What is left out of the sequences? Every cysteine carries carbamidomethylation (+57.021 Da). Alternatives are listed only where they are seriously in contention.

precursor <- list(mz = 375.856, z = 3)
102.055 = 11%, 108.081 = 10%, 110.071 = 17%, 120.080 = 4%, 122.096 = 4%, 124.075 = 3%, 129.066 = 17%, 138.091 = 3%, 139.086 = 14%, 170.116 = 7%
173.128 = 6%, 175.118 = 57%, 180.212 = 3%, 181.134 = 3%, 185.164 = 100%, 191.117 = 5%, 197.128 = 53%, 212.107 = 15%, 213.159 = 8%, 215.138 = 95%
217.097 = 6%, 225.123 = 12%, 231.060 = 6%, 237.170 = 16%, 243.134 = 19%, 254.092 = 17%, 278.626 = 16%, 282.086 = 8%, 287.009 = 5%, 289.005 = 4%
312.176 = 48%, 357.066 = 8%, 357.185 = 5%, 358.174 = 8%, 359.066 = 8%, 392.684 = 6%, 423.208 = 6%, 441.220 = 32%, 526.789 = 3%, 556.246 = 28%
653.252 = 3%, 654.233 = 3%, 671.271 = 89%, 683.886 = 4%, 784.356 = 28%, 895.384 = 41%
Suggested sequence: VIEIDDEHR 99%
Modifications: none | Neutral mass: 1124.546 Da | Stretches of unproven order: V1-I2
Fragment ions:
102.055 Imm-E
110.071 Imm-H
175.118 y1
185.164 a2
212.107 y3-H2O++
213.159 b2
215.138 internal IE-CO
225.123 internal IE-H2O
231.060 internal DD
243.134 internal IE
278.626 y4++
312.176 y2
392.684 y6++
423.208 y3-H2O
441.220 y3
556.246 y4
671.271 y5
784.356 y6
895.384 y7-H2O

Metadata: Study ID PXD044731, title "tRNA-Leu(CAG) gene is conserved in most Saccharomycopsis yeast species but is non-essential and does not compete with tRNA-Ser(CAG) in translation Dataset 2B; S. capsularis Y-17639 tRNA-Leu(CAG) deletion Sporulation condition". Sampled organism(s): Saccharomycopsis capsularis. The study asks whether the conserved tRNA-Leu(CAG) gene in Saccharomycopsis yeasts, which translate CUG as serine, contributes to translation, particularly during sporulation. This dataset covers a tRNA-Leu(CAG) deletion strain of S. capsularis grown under sporulation conditions, analysed by shotgun proteomics to check how CUG codons are translated. The sample: strain: NRRL Y-17639; genotype: tRNA-Leu(CAG) deletion; material: cells; treatment: sporulation condition; medium: YM agar; time: 24 days at 25 °C. The digestion used trypsin. Instrument of acquisition: Q Exactive. Processing: isotope clusters collapsed and converted to charge 1; other peaks left as measured.